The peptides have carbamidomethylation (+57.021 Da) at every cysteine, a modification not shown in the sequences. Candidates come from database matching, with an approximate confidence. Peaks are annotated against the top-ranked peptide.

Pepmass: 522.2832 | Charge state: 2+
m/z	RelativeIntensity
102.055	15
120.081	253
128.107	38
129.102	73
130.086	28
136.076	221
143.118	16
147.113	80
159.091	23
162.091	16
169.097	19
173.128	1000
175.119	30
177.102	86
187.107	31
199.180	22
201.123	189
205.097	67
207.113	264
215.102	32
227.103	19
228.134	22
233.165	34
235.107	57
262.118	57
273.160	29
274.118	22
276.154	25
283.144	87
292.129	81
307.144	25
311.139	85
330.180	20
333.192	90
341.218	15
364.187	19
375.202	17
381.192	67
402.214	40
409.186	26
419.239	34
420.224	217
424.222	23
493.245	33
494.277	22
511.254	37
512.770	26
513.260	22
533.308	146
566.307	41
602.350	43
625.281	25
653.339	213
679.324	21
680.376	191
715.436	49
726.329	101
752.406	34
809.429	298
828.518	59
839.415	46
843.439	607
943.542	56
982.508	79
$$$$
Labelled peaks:
mz,ion
120.08,immonium F
129.10,y(1)-H2O+
130.09,y(1)-NH3+
136.08,immonium Y
147.11,y(1)+
159.09,immonium W
173.13,a(2)+
201.12,b(2)+
274.12,internal SW
283.14,internal YF-CO
311.14,internal YF
333.19,y(2)+
364.19,b(3)+
402.21,y(3)-H2O+
420.22,y(3)+
424.22,internal IYF
493.25,b(4)-H2O+
511.25,b(4)+
533.31,y(4)+
680.38,y(5)+
843.44,y(6)+
Proposed peptides:
  SIYFISWK	99%
PTMs: none; Molecular formula: C53H74N10O12; Calculated monoisotopic mass: 1042.5488 Da; Precursor mass error: +2.9 ppm; Matched intensity: 60%; Bond coverage: 6 of 7; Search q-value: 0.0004; Precursor neutral mass: 1042.552 Da; Stretches of unproven order: S1-I2

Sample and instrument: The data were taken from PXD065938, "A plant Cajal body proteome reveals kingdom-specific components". The sample is from Nicotiana benthamiana. Proteolysis: trypsin. Fragment m/z values are singly charged equivalents where a charge could be assigned, and as recorded otherwise.